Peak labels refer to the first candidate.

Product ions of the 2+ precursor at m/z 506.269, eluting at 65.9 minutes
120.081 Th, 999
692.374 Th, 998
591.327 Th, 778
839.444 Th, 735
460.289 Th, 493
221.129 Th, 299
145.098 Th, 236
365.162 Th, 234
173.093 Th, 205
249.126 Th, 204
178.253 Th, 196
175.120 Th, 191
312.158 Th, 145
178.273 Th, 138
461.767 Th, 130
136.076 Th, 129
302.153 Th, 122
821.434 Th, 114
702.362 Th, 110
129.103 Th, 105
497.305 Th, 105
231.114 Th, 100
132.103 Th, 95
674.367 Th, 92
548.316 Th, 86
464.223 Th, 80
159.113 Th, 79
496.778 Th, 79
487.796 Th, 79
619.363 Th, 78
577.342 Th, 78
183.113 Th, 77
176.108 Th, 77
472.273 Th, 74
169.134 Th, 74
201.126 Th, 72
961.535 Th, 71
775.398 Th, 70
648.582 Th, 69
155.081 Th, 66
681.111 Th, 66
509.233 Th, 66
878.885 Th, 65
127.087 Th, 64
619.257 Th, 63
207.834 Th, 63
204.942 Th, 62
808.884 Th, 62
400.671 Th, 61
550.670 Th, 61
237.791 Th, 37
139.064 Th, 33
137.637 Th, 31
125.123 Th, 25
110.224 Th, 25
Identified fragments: 175.12 y1; 460.29 y4; 591.33 y5; 692.37 y6; 839.44 y7; 173.09 b2; 674.37 y6-H2O; 821.43 y7-H2O; 155.08 b2-H2O; 302.15 b3-H2O; 145.10 a2; 120.08 Imm-F
Assignment: ATFTMTLAR 0.99
Elemental formula: C44H74N12O13S; Intensity explained: 56%; Bond coverage: 5 of 8; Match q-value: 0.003; Protein: General transcription and DNA repair factor IIH helicase subunit XPD (ERCC2, P18074); Protein positions: 479-487; Measured neutral mass: 1010.523 Da; Residues whose order the peaks leave open: A1-T2, T6-A8

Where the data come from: The sample originates from Homo sapiens. Prep note: protease digestion skipped. The spectra were recorded with HCD fragmentation.